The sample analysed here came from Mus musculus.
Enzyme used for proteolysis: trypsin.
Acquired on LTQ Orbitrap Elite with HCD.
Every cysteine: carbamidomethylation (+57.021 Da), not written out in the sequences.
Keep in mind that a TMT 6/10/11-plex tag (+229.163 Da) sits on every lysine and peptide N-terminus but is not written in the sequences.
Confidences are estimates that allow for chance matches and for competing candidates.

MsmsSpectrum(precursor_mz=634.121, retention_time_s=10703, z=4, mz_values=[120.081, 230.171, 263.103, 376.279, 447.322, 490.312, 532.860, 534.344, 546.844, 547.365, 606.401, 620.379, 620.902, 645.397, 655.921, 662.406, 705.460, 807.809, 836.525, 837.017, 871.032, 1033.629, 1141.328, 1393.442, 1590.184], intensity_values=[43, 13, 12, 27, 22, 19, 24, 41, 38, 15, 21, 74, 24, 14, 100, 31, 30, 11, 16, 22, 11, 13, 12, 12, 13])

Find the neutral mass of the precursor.
2532.455 Da. Working: subtract the proton mass 1.00728 from the m/z, then multiply by 4.

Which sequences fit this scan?
TFKGSIFAVFDSIQSAK - 0.99

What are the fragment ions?
376.279,y1
447.322,y2
534.344,y3
662.406,y4
490.312,b5++
546.844,b6++
620.379,b7++
655.921,b8++
705.460,b9++
645.397,y4-NH3
263.103,internal FD
120.081,imm. F
230.171,whole tag